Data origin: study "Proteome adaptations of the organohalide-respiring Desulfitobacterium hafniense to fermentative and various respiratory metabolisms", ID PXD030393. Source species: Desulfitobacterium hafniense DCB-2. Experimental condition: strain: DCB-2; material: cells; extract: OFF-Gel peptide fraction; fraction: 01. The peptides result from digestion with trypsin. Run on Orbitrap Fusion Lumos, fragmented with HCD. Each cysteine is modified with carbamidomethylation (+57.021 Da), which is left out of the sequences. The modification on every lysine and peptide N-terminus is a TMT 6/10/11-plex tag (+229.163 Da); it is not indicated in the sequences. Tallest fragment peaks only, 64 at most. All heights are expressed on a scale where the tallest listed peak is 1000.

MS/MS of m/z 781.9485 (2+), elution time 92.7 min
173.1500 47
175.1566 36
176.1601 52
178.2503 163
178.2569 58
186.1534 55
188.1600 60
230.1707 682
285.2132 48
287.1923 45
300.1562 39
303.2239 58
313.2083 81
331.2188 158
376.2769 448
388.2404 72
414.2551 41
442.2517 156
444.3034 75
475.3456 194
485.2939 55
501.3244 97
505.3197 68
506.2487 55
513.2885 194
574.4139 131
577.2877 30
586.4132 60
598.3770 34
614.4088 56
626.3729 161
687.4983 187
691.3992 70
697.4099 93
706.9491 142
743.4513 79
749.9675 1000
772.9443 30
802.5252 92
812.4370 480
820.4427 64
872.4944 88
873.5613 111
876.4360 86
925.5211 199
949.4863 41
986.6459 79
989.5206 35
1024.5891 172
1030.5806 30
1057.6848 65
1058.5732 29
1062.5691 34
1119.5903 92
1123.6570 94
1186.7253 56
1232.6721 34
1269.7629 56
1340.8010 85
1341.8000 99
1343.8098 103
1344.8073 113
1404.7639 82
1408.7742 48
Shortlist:
- TIGLEEWEK, probability 99%
Elemental formula: C66[13C]8H117N13[15N]2O21
Theoretical neutral mass: 1561.8758 Da
Mass error: +4.3 ppm
Intensity explained: 31%
Bonds covered: 8 of 8
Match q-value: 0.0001
Protein: Uncharacterized protein (Dhaf_2753, B8FWG6)
Position in protein: 19-27
Protein's organism: Desulfitobacterium hafniense
Measured neutral mass: 1561.882 Da
Residues whose order the peaks leave open: none
Interpreted peaks:
- 376.2769: y1
- 505.3197: y2
- 691.3992: y3
- 820.4427: y4
- 949.4863: y5
- 1062.5691: y6
- 1119.5903: y7
- 1232.6721: y8
- 331.2188: b1
- 444.3034: b2
- 501.3244: b3
- 614.4088: b4
- 743.4513: b5
- 872.4944: b6
- 1058.5732: b7
- 303.2239: a1
- 586.4132: a4
- 1030.5806: a7
- 772.9443: precursor-H2O²⁺
- 300.1562: GLE internal
- 230.1707: whole tag